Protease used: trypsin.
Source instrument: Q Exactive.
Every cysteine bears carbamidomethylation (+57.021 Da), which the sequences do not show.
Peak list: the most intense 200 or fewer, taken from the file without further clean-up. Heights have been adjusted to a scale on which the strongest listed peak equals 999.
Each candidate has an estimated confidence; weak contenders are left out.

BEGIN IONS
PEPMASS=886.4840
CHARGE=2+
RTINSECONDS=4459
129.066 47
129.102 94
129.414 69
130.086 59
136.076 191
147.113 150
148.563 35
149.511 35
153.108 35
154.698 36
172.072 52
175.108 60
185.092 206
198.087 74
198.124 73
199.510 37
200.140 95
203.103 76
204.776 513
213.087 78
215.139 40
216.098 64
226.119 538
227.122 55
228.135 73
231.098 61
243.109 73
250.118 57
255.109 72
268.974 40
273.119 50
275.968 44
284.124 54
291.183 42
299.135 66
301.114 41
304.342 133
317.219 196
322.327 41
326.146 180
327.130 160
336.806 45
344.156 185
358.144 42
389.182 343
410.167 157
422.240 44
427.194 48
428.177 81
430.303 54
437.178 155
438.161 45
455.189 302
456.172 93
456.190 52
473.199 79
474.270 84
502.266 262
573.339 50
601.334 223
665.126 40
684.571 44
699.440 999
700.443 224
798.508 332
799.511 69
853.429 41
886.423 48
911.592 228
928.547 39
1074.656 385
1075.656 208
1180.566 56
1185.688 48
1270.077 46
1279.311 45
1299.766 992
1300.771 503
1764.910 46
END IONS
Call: AGNTEPQYIVPTAIGIK - 0.99
Mods: none; Formula: C80H130N20O25; Theoretical neutral mass: 1770.9516 Da; Precursor mass error: +1.0 ppm; Cleavages seen: 11 of 16; Precursor neutral mass: 1770.953 Da; Order not fixed by the main ion series: A1-G2, P6-Q7, P11-A13, G15-I16
Ions assigned: y1 = 147.113, y3 = 317.219, y4 = 430.303, y7 = 699.440, y8 = 798.508, y9 = 911.592, y10 = 1074.656, y12 = 1299.766, b2 = 129.066, b3 = 243.109, b4 = 344.156, b5 = 473.199, y1-H2O = 129.102, y1-NH3 = 130.086, y11-NH3 = 1185.688, b4-H2O = 326.146, b4-NH3 = 327.130, b5-H2O = 455.189, b5-NH3 = 456.172, GN internal = 172.072, NT-H2O internal = 198.087, PQ-CO internal = 198.124, TE-CO internal = 203.103, TE-H2O internal = 213.087, NT internal = 216.098, PQ internal = 226.119, TE internal = 231.098, GNT-H2O internal = 255.109, GNT internal = 273.119, PQY internal = 389.182, PQYI internal = 502.266, PQYIV internal = 601.334, imm. Y = 136.076, PQ internal 13C = 227.122, b5-H2O 13C = 456.190, y7 13C = 700.443, y8 13C = 799.511, y10 13C = 1075.656, y12 13C = 1300.771